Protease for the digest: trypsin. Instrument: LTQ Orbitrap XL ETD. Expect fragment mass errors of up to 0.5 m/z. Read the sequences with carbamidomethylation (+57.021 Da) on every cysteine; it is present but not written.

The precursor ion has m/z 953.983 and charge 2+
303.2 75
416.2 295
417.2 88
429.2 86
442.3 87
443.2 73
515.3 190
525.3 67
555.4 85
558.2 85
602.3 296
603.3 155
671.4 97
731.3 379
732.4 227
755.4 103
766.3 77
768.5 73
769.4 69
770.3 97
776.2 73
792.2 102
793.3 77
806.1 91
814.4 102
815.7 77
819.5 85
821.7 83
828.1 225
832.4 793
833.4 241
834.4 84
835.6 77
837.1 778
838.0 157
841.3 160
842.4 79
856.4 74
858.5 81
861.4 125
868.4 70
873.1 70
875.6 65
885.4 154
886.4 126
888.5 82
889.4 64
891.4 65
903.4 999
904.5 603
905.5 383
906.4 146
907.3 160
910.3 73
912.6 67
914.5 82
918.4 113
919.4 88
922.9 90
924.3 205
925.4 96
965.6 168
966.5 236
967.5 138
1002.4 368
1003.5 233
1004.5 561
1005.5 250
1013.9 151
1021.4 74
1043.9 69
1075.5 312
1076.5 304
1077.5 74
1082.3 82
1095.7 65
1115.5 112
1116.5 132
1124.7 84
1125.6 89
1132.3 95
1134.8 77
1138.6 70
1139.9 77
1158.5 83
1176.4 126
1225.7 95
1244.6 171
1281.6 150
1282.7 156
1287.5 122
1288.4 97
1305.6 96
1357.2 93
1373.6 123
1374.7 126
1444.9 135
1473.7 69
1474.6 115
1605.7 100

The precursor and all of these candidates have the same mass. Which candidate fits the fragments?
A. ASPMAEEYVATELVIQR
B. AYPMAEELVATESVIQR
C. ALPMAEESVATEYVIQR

Option B: AYPMAEELVATESVIQR. b and y ion matches: 5 for A, 21 for B and 5 for C.

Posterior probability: 99%
Matched peaks:
ion	m/z
y2	303.2
y3	416.2
y4	515.3
y5	602.3
y6	731.3
y7	832.4
y8	903.4
y9	1002.4
y10	1115.5
y11	1244.6
y12	1373.6
y13	1444.9
y15^2	837.1
y16^2	918.4
b7	792.2
b9	1004.5
b10	1075.5
b11	1176.4
b12	1305.6
y7-H2O	814.4
y8-H2O	885.4
b11-H2O	1158.5
b12-H2O	1287.5
b13-H2O	1374.7
b14-H2O	1473.7
y3+i	417.2
y5+i	603.3
y6+i	732.4
y7+i	833.4
y8+i	904.5
y9+i	1003.5
b9+i	1005.5
b12-H2O+i	1288.4